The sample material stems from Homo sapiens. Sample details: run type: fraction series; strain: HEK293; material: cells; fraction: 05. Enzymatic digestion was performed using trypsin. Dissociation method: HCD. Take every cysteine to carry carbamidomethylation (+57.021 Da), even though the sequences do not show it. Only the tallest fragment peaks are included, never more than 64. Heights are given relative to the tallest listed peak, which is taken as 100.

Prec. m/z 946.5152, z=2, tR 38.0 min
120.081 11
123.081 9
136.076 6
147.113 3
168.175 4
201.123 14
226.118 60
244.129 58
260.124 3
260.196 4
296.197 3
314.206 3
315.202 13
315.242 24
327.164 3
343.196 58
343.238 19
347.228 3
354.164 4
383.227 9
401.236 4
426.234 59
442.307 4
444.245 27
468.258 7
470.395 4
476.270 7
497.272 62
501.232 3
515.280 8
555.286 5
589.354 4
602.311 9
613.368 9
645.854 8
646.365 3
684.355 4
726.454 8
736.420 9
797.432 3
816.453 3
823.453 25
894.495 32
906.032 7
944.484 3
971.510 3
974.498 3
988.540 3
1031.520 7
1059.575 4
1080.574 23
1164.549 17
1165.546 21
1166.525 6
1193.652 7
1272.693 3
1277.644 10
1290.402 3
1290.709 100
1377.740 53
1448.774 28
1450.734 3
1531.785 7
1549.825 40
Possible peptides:
  (carb)-SLVTASPLWASFLESLK | very high
Formula: C88H138N20O26 | Calculated monoisotopic mass: 1891.0091 Da | Precursor error: +3.6 ppm | Intensity explained: 77% | Backbone bonds with an ion: 15 of 16 | Species: Homo sapiens | Order not fixed by the main ion series: S1-L2
Peak identities: {"imm(F)": 120.08, "y1": 147.11, "internal VT": 201.12, "b2-H2O": 226.12, "b2": 244.13, "internal TAS": 260.12, "y2": 260.20, "internal LVT-H2O": 296.20, "internal LVT": 314.21, "a3": 315.20, "b3": 343.20, "y3": 347.23, "b4-H2O": 426.23, "b4": 444.25, "internal PLWA": 468.26, "y4": 476.27, "b5-H2O": 497.27, "b5": 515.28, "y5": 589.35, "b6": 602.31, "y11++": 645.85, "y6": 736.42, "y7": 823.45, "y8": 894.50, "y9": 1080.57, "y10": 1193.65, "y11-H2O": 1272.69, "y11": 1290.71, "y12": 1377.74, "y13": 1448.77, "y14": 1549.83}